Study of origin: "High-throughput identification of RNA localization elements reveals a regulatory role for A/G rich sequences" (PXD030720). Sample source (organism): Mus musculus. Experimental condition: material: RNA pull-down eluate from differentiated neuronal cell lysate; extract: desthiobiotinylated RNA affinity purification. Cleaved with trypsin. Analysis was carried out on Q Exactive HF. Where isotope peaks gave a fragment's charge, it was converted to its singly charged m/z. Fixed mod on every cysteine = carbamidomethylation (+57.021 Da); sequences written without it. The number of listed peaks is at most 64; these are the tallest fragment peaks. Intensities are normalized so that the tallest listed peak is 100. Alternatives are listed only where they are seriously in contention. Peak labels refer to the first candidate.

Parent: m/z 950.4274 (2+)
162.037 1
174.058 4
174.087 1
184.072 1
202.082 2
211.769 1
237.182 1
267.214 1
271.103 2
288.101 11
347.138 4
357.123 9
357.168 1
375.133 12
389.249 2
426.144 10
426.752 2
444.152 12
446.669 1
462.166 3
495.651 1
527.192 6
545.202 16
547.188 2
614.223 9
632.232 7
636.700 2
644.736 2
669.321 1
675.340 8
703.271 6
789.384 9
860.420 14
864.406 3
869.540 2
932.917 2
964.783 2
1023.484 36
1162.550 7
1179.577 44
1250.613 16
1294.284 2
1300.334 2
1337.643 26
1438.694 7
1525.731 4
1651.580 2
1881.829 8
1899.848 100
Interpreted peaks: 389.249 is y(3) +NKK; 675.340 is y(6) +GND; 789.384 is y(7) +N; 860.420 is y(8) +A; 1023.484 is y(9) +Y; 1179.577 is y(11) +GV; 1250.613 is y(12) +A; 1337.643 is y(13) +S; 669.321 is y(13)^2; 1438.694 is y(14) +T; 1525.731 is y(15) +S; 174.058 is b(1) +(ac)-M; 288.101 is b(2) +N; 375.133 is b(3) +S; 462.166 is b(4) +S; 1162.550 is y(11)-17; 357.123 is b(3)-18; 444.152 is b(4)-18; 545.202 is b(5)-18; 632.232 is b(6)-18; 703.271 is b(7)-18; 347.138 is a(3); 1899.848 is prec; 174.087 is internal NS-28; 184.072 is internal NS-18; 202.082 is internal NS
Call: (ac)-MNSSTSAGVYANGNDNKK - almost certain, 99%
Mods: acetylation on the N-terminus
Calculated mass: 1898.8429 Da
Precursor error: -1.4 ppm
Explained intensity: 85%
Protein: Polypyrimidine tract-binding protein 3 (Ptbp3, Q8BHD7)
Location: 1-18
Observed mass: 1898.840 Da
Residues whose order the peaks leave open: G8-V9, G13-D15, N16-K18